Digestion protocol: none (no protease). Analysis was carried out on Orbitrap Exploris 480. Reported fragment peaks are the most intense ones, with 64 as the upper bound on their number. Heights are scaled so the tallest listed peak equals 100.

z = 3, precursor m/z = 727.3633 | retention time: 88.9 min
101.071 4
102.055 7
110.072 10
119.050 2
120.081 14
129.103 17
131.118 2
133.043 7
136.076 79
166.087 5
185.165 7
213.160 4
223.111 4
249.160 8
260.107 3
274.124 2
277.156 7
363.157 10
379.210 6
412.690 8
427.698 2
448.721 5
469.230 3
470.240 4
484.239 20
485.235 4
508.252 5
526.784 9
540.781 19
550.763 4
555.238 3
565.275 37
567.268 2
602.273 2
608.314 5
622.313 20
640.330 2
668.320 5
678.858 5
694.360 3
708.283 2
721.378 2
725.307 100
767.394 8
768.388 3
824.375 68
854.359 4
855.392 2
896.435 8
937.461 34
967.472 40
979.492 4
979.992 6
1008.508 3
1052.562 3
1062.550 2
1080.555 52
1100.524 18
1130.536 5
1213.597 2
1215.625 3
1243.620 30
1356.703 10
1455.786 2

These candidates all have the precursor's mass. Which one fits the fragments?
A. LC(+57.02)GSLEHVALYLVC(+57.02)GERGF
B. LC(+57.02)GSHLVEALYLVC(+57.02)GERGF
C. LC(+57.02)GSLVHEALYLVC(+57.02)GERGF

B, namely LC(+57.02)GSHLVEALYLVC(+57.02)GERGF. Ion types: b and y; matched: 27 for A, 30 for B and 28 for C.

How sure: secure
Fragment assignments: 725.307 [y6]; 136.076 [immonium Y]; 824.375 [y7]; 1080.555 [b10]; 967.472 [b9]; 565.275 [y5]; 937.461 [y8]; 1243.620 [b11]; 484.239 [b9++]; 622.313 [b11++]; 540.781 [b10++]; 1100.524 [y9]; 120.081 [immonium F]; 110.072 [immonium H]; 363.157 [y6++]; 1356.703 [b12]; 896.435 [b8]; 412.690 [y7++]; 767.394 [b7]; 249.160 [int. LY-CO]; 277.156 [int. LY]; 185.165 [int. LV-CO]; 102.055 [immonium E]; 133.043 [immonium C(cam)]; 979.992 [b17++ iso1]; 379.210 [y3]; 448.721 [b8++]; 668.320 [b6]; 508.252 [y4]; 678.858 [b12++]; 166.087 [y1]; 979.492 [b17++]; 223.111 [y2]; 550.763 [y9++]; 213.160 [int. LV]; 555.238 [b5]; 260.107 [int. VC(+57.02)]; 1215.625 [a11]; 469.230 [y8++]; 1052.562 [a10]; 274.124 [b2]; 708.283 [y6-NH3]; 640.330 [a6]; 1213.597 [y10]; 1062.550 [b10-H2O]; 1455.786 [b13]